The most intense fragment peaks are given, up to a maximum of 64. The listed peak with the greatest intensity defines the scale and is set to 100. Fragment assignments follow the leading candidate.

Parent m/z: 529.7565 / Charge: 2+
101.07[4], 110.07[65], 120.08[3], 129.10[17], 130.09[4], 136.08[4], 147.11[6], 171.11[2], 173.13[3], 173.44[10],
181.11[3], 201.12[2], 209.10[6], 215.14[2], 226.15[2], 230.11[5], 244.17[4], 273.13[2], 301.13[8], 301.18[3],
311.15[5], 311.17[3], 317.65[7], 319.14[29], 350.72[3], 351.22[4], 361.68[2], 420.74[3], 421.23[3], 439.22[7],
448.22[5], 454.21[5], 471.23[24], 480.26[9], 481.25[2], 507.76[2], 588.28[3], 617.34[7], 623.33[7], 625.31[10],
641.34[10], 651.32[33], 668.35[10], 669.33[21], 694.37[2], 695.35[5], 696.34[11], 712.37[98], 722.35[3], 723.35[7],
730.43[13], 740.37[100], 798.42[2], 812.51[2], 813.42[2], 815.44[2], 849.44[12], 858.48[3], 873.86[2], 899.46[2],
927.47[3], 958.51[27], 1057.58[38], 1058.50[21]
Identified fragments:
imm(H)	110.07
imm(Y)	136.08
int AH-CO	181.11
int AH	209.10
y2-H2O+	301.13
y2+	319.14
b7-H2O++	361.68
b8++	439.22
b4-NH3+	454.21
b4+	471.23
y5+	588.28
a6+	641.34
b6-H2O+	651.32
b6+	669.33
a7+	712.37
b7-H2O+	722.35
b7-NH3+	723.35
b7+	740.37
parent+	1058.50
Candidates, best first:
#1 REANPTAHY - very strong, 99%
Modified residues: none
Monoisotopic mass: 1057.4941 Da
Explained intensity: 62%
Bond coverage: 4 of 8
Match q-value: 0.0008
Organism: Homo sapiens
Precursor neutral mass: 1057.498 Da

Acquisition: In terms of species, the sample is from Homo sapiens. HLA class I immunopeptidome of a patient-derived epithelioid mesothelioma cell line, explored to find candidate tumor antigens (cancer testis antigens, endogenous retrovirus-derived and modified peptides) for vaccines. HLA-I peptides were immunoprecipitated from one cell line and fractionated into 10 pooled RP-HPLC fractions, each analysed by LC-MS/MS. Note that the peptides were measured with no protease digestion. Spectra were acquired on Orbitrap Fusion.